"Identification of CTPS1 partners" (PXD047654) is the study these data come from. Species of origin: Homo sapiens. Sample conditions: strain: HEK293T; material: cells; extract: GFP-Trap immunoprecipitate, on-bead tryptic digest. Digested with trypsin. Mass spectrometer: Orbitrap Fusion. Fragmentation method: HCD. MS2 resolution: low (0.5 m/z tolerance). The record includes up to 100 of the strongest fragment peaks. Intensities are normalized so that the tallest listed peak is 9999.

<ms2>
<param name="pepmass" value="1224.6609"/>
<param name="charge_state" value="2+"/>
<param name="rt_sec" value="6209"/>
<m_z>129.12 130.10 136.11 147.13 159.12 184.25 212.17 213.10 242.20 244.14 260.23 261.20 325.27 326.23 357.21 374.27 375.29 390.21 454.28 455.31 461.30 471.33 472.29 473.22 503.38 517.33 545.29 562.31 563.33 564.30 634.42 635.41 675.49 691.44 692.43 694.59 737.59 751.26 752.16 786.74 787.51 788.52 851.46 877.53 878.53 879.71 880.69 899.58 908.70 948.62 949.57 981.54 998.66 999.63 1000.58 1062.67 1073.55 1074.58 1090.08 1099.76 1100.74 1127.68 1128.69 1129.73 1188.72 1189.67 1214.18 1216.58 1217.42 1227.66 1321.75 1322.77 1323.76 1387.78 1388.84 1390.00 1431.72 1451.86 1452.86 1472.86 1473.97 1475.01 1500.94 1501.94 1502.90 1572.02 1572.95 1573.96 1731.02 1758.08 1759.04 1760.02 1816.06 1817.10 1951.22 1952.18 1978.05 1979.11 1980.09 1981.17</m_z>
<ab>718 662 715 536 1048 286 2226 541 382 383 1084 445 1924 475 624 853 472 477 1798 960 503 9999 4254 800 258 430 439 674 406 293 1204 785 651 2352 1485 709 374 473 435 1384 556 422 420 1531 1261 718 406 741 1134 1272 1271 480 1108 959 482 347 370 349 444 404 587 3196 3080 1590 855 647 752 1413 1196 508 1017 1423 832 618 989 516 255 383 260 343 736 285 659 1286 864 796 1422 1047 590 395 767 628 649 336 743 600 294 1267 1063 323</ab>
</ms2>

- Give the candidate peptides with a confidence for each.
  ASINMLRIVEPYIAWGYPNLK
How sure: secure, 99%

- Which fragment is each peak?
  y1-H2O (129.12) | Imm-Y (136.11) | y1 (147.13) | y2-H2O (242.20) | a3 (244.14) | y2 (260.23) | y3-NH3 (357.21) | y3 (374.27) | y4-NH3 (454.28) | y4 (471.33) | y4 13C (472.29) | b5 (517.33) | y5 (634.42) | y6 (691.44) | b14++ (786.74) | y7 (877.53) | b8 (899.58) | y8 (948.62) | b9-NH3 (981.54) | b9 (998.66) | a10 (1099.76) | b10 (1127.68) | y11 (1321.75) | b12 (1387.78) | a13 (1472.86) | b13 (1500.94) | b14 (1572.02) | b15 (1758.08) | b17 (1978.05)

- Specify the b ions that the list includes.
  b5, b8, b9, b10, b12, b13, b14, b15 and b17.